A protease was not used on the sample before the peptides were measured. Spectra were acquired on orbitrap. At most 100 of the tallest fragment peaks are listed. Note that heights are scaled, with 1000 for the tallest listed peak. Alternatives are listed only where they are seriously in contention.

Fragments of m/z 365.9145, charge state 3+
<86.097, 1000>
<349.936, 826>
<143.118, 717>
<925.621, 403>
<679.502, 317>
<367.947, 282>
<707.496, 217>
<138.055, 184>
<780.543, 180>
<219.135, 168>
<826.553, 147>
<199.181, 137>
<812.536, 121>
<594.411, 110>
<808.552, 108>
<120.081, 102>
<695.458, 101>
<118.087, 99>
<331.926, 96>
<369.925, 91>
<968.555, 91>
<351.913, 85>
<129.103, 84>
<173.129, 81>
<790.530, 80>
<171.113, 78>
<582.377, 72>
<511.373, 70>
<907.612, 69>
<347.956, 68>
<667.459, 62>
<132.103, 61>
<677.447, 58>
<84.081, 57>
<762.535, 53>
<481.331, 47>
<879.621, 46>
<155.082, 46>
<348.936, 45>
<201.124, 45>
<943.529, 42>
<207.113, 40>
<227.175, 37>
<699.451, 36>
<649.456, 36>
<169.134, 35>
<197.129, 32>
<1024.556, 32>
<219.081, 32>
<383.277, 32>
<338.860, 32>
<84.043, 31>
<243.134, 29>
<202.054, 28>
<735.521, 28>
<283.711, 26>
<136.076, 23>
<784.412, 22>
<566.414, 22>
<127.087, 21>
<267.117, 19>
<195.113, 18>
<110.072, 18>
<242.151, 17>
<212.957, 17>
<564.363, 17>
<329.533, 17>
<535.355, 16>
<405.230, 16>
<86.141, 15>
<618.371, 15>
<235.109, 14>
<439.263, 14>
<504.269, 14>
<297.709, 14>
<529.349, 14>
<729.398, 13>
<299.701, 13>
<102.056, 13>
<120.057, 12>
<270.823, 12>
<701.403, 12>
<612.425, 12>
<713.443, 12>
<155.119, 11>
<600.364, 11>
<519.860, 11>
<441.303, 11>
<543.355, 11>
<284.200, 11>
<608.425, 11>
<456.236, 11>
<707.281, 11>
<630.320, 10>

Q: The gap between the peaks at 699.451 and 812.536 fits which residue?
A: Difference 113.085, in line with leucine or isoleucine (L/I) (residue mass 113.084).

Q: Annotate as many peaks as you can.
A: 84.081 (imm(K-NH3)), 86.097 (imm(L/I)), 118.087 (y1), 143.118 (a2), 171.113 (b2), 201.124 (y2-H2O), 219.135 (y2), 284.200 (b3), 383.277 (int(IIR)), 511.373 (int(IIRK)), 519.860 (y9^2+), 543.355 (y5), 699.451 (y6), 812.536 (y7), 907.612 (y8-H2O), 925.621 (y8)

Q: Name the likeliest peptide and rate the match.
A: GLIIRKPVTV (0.99)

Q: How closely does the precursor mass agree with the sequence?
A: Against the calculated m/z of 365.9131, the error is +3.7 ppm.

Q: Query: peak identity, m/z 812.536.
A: The ion y7 gives the peak at m/z 812.536; it corresponds to the last 7 residues (IRKPVTV), charge 1+.

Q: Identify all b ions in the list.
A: b2 and b3.

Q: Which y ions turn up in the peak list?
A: y1, y2, y5, y6, y7, y8 and y9.